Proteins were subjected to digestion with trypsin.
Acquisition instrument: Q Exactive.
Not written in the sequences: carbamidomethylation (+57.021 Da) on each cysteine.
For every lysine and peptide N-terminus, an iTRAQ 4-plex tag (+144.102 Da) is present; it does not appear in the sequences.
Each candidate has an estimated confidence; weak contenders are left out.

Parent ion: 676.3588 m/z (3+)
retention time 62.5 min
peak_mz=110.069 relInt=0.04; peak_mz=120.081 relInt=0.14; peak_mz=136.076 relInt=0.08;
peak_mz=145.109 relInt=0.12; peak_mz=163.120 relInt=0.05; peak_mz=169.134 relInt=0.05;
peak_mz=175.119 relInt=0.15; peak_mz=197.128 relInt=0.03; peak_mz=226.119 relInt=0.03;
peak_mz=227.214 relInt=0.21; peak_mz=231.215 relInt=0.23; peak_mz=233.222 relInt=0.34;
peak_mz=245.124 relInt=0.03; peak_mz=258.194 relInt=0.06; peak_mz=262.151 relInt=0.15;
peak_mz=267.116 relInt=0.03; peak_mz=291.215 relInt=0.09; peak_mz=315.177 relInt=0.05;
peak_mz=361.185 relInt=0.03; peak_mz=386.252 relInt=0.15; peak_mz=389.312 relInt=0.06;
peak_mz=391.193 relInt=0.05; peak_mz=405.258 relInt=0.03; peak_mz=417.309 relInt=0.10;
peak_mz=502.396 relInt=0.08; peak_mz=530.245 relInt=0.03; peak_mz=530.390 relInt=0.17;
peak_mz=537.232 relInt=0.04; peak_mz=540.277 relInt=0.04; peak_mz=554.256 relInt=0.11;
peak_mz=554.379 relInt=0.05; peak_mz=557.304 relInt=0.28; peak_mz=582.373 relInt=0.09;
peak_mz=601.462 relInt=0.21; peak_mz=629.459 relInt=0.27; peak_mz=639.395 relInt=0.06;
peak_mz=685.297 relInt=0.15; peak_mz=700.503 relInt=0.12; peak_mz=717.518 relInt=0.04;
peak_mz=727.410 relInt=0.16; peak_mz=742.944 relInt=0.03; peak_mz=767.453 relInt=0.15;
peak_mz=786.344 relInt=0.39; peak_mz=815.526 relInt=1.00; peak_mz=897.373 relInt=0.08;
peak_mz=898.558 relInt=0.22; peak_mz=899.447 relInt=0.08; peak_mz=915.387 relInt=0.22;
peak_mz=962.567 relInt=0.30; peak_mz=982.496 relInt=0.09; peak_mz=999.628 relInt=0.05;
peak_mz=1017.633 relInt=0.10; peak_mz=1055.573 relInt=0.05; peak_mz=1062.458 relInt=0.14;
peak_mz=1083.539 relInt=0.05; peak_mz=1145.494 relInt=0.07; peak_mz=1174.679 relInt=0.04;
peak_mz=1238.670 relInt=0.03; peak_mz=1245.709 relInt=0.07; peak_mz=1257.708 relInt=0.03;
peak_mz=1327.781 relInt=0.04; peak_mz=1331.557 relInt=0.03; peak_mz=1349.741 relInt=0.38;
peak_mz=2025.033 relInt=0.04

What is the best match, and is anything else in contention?
1. IQPVGQLTM[Oxidation]GDGIPVGER | 99%

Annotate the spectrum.
- cleaved tag, 145.109
- y1, 175.119
- b1, 258.194
- y3, 361.185
- b2, 386.252
- y5-NH3, 540.277
- a4, 554.379
- y5, 557.304
- b4, 582.373
- b5, 639.395
- y7, 727.410
- b6, 767.453
- y10-CH4SO, 982.496
- y11-CH4SO, 1083.539
Likely interfering peptide: KLVADM[Oxidation]FETMYESR/3 at m/z 675.34, with y2 262.151, y3 391.193, b2 530.390, y4 554.256, b3 629.459, y5 685.297, y6 786.344, b5 815.526, y7 915.387, y8 1062.458, b8 1238.670